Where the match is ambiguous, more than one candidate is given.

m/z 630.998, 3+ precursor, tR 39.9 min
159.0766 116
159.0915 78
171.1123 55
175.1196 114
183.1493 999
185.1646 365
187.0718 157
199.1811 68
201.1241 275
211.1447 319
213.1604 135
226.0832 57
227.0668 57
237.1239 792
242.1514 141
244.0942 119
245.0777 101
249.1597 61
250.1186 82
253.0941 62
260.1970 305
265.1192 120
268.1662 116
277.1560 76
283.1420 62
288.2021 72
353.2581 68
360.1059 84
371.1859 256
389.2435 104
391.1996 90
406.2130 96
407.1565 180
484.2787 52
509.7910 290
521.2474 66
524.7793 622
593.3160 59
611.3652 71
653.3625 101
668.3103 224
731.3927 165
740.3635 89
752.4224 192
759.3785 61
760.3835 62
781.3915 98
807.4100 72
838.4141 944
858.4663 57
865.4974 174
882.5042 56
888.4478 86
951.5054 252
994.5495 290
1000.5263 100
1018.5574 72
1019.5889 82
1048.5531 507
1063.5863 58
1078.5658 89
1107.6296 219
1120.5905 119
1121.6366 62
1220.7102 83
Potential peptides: {"TYENYLIELVNNHLR": "very strong, 99%"}
Modifications: none
Molecular formula: C85H131N23O26
Calculated monoisotopic mass: 1889.9636 Da
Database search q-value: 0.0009
Observed mass: 1889.972 Da
Peak labels: y1 at 175.1196; y2 at 288.2021; y6 at 752.4224; y7 at 865.4974; y8 at 994.5495; y9 at 1107.6296; y10 at 1220.7102; b2 at 265.1192; a2 at 237.1239

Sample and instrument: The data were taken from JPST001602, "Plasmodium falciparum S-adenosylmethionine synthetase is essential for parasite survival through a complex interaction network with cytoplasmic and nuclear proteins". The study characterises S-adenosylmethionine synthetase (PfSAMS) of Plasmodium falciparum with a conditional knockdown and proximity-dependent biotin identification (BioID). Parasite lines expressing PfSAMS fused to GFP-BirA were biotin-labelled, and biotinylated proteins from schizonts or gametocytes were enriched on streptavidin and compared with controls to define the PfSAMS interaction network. Sample conditions: organism: Plasmodium falciparum; strain: NF54; extract: streptavidin pull-down of biotinylated proteins; method: nanoLC-MS/MS Orbitrap Exploris 480 DDA positive mode. The proteins had been digested by trypsin. The data were collected using HCD fragmentation.